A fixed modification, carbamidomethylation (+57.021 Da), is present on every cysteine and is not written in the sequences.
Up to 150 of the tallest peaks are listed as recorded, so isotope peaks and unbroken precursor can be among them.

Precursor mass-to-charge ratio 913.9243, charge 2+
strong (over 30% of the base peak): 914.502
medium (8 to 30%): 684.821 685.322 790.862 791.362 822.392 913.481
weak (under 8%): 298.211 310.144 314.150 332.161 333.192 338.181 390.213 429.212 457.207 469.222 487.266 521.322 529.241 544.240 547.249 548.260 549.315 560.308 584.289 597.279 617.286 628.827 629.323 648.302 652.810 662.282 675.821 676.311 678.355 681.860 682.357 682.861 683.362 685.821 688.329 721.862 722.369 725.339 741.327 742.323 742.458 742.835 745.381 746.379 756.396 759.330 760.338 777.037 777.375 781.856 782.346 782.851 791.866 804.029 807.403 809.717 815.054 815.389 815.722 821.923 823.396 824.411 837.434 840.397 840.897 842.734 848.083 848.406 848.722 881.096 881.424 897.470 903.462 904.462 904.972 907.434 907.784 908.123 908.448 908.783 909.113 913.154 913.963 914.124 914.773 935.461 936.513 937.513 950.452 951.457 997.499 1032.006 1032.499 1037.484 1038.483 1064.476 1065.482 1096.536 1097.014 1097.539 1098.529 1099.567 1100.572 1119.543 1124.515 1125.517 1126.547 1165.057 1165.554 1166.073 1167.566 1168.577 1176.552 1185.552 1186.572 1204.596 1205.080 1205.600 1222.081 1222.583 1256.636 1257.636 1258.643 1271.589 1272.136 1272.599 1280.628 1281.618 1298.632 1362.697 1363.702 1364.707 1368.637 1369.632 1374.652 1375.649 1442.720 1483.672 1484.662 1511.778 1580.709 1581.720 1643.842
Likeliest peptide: FVPDPFSSQPGAQMYR (prob. 0.90)
Chemical formula: C83H119N21O24S; Calculated monoisotopic mass: 1825.8458 Da; Error: -6.4 ppm; Explained intensity: 38%; Backbone bonds with an ion: 13 of 15; Protein: Non-ribosomal peptide synthetase (MXAN_2796, Q1D8L0); Position in protein: 1307-1322; Organism: Myxococcus xanthus; Measured neutral mass: 1825.834 Da; Stretches of unproven order: G11-A12, Y15-R16
Ions assigned: int PFS-H2O 314.150, int PFS 332.161, y2 338.181, int PDPF 457.207, y3 469.222, int PDPFS 544.240, int PFSSQ 547.249, y4 597.279, y12-H2O++ 675.821, y12-NH3++ 676.311, y12++ 684.821, y12++ 13C 685.322, y12++ 13C2 685.821, y6 725.339, y14-H2O++ 781.856, y14-NH3++ 782.346, y14-NH3++ 13C 782.851, y14++ 790.862, y14++ 13C 791.362, y14++ 13C2 791.866, y7 822.392, y7 13C 823.396, y15++ 840.397, y15++ 13C 840.897, y8 950.452, y8 13C 951.457, y9 1037.484, y9 13C 1038.483, y10 1124.515, y10 13C 1125.517, y11 1271.589, y11 13C 1272.599, y12 1368.637, y12 13C 1369.632, y13 1483.672, y14 1580.709, y14 13C 1581.720
Looks chimeric with: VVVNHEEQYSIWPADRENALGWK/3 at m/z 914.12, with b3 298.211, y2 333.192, y3 390.213, b5 549.315, b6 678.355, b7 807.403, b8 935.461, b9 1098.529, b10 1185.552, y11 1256.636, b11 1298.632, y12 1442.720

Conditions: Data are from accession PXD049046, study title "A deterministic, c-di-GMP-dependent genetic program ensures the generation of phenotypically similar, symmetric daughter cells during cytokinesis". This sample is of Myxococcus xanthus origin. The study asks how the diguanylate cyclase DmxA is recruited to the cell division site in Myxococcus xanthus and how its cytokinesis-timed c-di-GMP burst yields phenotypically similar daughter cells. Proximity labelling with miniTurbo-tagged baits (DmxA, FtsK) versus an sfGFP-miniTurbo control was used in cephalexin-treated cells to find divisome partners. Sample conditions: material: cells; treatment: biotin 100 µM and cephalexin 35 µg/ml; time: 4 h; medium: 1% CTT liquid medium; extract: streptavidin enrichment of biotinylated proteins, on-bead tryptic digest. Proteins were cut into peptides with trypsin. Peptides were fragmented with HCD and the spectra were recorded on Orbitrap Exploris 480.